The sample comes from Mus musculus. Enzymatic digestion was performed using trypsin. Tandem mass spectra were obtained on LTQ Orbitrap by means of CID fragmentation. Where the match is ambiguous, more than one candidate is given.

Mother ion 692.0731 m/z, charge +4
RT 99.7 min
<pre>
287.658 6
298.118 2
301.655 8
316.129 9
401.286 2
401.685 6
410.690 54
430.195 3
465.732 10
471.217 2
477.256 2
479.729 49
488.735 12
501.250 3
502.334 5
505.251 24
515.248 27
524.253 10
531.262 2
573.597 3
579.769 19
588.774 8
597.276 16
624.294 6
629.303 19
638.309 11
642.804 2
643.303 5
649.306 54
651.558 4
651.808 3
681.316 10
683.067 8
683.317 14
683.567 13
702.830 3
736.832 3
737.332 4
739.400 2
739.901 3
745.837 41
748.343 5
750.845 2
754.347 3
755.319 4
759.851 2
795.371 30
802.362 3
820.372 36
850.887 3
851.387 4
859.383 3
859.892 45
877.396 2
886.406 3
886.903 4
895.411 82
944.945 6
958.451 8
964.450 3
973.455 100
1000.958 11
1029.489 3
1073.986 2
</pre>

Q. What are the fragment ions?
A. y3 +ILR at 401.286; y4 +T at 502.334; y8++ at 531.262; y10++ +GE at 624.294; y11++ +N at 681.316; y12++ +E at 745.837; y13++ +V at 795.371; y14++ +E at 859.892; y14+++ at 573.597; y15++ +A at 895.411; y15+++ at 597.276; y16++ +V at 944.945; y17++ +G at 973.455; y17+++ at 649.306; y19+++ +PW[Dioxidation] at 754.347; y21+++ +QY at 851.387; b4 at 505.251; b5++ +P at 301.655; b6 +W[Dioxidation] at 820.372; b6++ at 410.690; b7 +G at 877.396; b8++ +V at 488.735; b9++ +A at 524.253; b10++ +E at 588.774; b11++ +V at 638.309; b12++ +E at 702.830; b13++ +N at 759.851; b19+++ at 755.319; y12-H2O++ at 736.832; y14-H2O++ at 850.887; y15-H2O++ at 886.406; y15-NH3++ at 886.903; y17-H2O++ at 964.450; y18-NH3++ at 1073.986; b6-H2O at 802.362; b6-H2O++ at 401.685; b7-H2O at 859.383; b7-H2O++ at 430.195; b8-H2O at 958.451; b8-H2O++ at 479.729; b9-H2O at 1029.489; b9-H2O++ at 515.248; b10-H2O++ at 579.769; b11-H2O++ at 629.303; b13-H2O++ at 750.845; a4 at 477.256; internal-PW[Dioxidation] at 316.129; y12-H2O++ M+1 at 737.332

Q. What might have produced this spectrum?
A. GRQYPW[Dioxidation]GVAEVENGEHC[Carbamidomethyl]DFTILR
Est. probability: 0.90

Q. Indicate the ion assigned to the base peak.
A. Peak m/z 973.455 -> y17++: the last 17 residues (GVAEVENGEHCDFTILR), charge 2+.

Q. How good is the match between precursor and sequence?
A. That is an error of -1.1 ppm, since the calculated m/z is 692.0739.

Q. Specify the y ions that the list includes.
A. y3, y4, y8, y10, y11, y12, y13, y14, y15, y16, y17, y19 and y21.